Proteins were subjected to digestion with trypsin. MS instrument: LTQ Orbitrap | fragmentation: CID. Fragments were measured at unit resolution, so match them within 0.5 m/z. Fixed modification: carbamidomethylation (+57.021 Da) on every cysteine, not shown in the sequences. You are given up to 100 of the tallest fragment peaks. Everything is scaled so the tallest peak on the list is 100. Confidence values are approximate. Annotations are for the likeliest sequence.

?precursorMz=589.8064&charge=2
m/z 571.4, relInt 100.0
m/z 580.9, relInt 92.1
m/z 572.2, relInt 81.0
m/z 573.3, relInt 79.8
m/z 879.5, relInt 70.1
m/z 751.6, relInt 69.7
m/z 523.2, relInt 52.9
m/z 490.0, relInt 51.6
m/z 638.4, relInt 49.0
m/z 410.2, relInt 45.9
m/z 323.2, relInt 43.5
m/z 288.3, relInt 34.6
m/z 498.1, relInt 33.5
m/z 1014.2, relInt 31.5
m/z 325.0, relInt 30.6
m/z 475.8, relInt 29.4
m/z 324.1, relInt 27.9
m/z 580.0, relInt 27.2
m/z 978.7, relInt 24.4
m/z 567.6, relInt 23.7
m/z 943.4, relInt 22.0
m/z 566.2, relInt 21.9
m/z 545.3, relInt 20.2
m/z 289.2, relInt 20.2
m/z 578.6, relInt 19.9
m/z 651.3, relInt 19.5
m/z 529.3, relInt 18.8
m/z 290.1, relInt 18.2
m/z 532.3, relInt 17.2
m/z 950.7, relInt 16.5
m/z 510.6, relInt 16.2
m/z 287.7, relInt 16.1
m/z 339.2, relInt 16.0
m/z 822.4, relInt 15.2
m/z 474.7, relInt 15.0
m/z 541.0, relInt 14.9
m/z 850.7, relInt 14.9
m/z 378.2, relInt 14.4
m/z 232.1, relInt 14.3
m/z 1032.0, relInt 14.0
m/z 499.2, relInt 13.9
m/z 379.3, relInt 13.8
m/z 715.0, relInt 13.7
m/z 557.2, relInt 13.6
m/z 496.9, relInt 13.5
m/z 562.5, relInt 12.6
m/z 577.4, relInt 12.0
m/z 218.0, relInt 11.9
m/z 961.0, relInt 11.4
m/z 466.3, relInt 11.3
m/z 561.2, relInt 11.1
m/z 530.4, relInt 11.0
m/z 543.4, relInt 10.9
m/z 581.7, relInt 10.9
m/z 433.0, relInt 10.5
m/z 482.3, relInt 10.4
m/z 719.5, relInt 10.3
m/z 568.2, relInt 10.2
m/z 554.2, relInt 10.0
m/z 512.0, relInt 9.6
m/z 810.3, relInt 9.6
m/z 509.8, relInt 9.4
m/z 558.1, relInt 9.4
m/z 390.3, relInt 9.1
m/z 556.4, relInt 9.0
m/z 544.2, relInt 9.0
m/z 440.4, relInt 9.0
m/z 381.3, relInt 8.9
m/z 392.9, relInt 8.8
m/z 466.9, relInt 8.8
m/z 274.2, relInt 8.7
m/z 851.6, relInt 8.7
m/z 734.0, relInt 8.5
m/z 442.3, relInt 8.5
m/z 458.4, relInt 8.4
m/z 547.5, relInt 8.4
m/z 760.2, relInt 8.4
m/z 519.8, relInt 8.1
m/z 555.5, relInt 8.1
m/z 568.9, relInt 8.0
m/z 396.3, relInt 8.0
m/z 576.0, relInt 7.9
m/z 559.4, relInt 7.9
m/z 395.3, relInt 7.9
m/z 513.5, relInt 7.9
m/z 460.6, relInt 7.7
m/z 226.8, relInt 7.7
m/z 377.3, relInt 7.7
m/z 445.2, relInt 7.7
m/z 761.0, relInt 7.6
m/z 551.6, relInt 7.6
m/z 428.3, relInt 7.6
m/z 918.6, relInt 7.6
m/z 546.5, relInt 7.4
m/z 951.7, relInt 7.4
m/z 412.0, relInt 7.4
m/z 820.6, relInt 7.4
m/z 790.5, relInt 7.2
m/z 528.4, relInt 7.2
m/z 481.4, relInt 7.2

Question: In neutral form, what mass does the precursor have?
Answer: The neutral mass is 1177.598 Da, from (m/z − 1.00728) × 2.

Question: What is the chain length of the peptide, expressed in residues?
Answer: Residues: 11.

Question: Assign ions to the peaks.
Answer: 381.3 -> y3 +YAK, 638.4 -> y5 +QE, 751.6 -> y6 +L, 822.4 -> y7 +A, 412.0 -> y7(2+), 879.5 -> y8 +G, 978.7 -> y9 +V, 490.0 -> y9(2+), 428.3 -> b5, 339.2 -> b4-H2O, 410.2 -> b5-H2O, 513.5 -> a6, 580.9 -> prec-H2O(2+)

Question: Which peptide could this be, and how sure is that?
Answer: EAVGALQEYAK [99%]

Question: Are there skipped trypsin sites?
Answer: Count: 0.

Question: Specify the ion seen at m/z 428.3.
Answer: The ion b5 accounts for m/z 428.3: the first 5 residues (EAVGA), charge 1+.

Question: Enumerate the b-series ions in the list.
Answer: b5.